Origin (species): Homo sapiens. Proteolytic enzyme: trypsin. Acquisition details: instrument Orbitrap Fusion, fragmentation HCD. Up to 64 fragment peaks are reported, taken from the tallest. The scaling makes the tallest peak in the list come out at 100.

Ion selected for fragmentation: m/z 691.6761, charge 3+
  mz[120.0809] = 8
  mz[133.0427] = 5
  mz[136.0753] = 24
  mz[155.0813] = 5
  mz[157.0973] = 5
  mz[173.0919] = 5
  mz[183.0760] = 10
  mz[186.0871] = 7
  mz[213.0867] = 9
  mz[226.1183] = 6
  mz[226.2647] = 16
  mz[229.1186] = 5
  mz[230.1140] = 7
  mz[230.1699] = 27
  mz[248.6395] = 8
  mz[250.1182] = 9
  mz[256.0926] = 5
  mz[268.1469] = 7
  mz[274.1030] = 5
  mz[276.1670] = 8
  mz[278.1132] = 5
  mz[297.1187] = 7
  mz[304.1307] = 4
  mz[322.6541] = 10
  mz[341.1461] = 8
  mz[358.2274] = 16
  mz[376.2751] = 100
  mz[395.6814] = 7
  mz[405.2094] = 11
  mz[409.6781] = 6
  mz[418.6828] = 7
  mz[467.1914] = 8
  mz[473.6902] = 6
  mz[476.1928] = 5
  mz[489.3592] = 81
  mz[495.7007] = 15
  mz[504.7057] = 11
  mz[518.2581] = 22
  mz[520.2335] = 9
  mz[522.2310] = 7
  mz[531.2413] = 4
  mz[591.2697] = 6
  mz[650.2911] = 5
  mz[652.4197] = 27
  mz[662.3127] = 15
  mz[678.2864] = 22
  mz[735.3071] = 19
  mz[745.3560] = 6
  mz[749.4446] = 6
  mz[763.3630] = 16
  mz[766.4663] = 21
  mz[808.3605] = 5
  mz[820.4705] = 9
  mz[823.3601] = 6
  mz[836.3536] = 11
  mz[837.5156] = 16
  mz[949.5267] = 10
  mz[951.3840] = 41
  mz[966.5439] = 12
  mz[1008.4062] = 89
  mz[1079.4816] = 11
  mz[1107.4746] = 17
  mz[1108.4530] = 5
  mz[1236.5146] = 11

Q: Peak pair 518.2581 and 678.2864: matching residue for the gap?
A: Observed 160.0283, residue mass 160.0306, matched to cysteine (C) with carbamidomethylation.

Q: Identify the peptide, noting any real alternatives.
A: (tmt)-QC(cam)C(cam)GTDGVEANYIK(tmt)
Assignment confidence: 99%

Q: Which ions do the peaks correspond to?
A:
133.0427 Imm-C(cam)
136.0753 Imm-Y
157.0973 int. GV
186.0871 int. AN
229.1186 int. VE
230.1699 intact tag
250.1182 int. NY-CO
256.0926 int. GTD-H2O
274.1030 int. GTD
278.1132 int. NY
358.2274 b1
376.2751 y1
489.3592 y2
518.2581 b2
650.2911 a3
652.4197 y3
678.2864 b3
735.3071 b4
749.4446 y4-NH3
766.4663 y4
808.3605 a5
820.4705 y5-NH3
836.3536 b5
951.3840 b6
966.5439 y6
1008.4062 b7
1079.4816 a8
1107.4746 b8
1236.5146 b9

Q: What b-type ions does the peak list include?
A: b1, b2, b3, b4, b5, b6, b7, b8 and b9.

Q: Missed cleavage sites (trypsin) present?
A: No site was missed.

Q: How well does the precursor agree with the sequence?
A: The expected m/z is 691.6764, making the error -0.4 ppm.

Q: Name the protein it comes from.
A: Splicing factor 3B subunit 1 (SF3B1, O75533), residues 794 to 807.